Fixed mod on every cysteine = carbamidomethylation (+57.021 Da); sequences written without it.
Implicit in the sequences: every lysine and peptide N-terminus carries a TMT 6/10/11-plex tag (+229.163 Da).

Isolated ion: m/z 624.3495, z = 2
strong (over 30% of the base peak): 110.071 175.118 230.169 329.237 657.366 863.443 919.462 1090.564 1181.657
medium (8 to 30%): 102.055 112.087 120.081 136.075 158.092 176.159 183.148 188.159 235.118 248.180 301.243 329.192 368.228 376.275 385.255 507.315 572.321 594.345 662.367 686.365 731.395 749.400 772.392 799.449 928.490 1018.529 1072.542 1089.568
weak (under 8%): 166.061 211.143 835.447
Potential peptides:
#1 VFDASNPLR [near certain]
Chemical formula: C53[13C]4H91N14[15N]O16; Explained intensity: 56%; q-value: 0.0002; Organism: Nematostella vectensis; Neutral mass: 1246.684 Da; Order taken from the database: P7-L8
Peak labels: whole tag (230.169), y1 (175.118), y6 (657.366), b6 (863.443), b1 (329.237), y8 (919.462), y3-NH3 (368.228), a1 (301.243), F immonium (120.081), b5 (749.400), y1-NH3 (158.092), PL-CO internal (183.148), R-NH3 immonium (112.087), y3 (385.255), b5-H2O (731.395), b4 (662.367), y7 (772.392), a6 (835.447), PL internal (211.143)

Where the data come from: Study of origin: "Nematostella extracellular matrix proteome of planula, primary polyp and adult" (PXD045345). Species sampled: Nematostella vectensis. Recorded for this sample: material: decellularized mesoglea (extracellular matrix). Protein cleavage by trypsin. Measurements were performed with Q Exactive as the instrument.